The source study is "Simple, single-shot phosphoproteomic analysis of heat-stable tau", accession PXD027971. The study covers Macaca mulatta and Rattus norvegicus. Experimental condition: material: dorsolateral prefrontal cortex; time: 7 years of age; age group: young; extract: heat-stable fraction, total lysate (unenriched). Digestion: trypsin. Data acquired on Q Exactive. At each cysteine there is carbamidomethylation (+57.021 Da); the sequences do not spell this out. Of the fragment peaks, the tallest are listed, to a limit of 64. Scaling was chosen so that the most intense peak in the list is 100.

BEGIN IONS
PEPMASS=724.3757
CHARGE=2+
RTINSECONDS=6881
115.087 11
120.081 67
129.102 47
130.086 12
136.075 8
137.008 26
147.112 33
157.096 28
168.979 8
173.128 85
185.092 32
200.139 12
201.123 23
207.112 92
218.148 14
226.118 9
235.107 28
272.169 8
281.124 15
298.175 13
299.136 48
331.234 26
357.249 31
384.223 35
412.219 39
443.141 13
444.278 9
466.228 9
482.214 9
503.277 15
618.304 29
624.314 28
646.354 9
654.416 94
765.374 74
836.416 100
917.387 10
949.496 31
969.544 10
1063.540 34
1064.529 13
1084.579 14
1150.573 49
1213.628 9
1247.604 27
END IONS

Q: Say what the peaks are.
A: 836.416 -> y8, 173.128 -> a2, 765.374 -> y7, 120.081 -> F immonium, 1150.573 -> y11, 299.136 -> int(PSN), 129.102 -> y1-H2O, 412.219 -> int(LPSN), 1063.540 -> y10, 147.112 -> y1, 185.092 -> int(PS), 949.496 -> y9, 618.304 -> y6, 624.314 -> y12 2+, 157.096 -> int(PS-CO), 1247.604 -> y12, 331.234 -> y3, 201.123 -> b2, 281.124 -> int(PSN-H2O), 503.277 -> y5, 218.148 -> y2, 298.175 -> b3, 200.139 -> y2-H2O, 130.086 -> y1-NH3

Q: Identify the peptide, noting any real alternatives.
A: SLPSNLAFN[Deamidated]GDLAK (almost certain)

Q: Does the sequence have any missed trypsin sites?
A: Count: 0.

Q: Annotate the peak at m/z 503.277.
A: The m/z 503.277 peak is y5, meaning the last 5 residues (GDLAK), charge 1+.

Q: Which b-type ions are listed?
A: b2 and b3.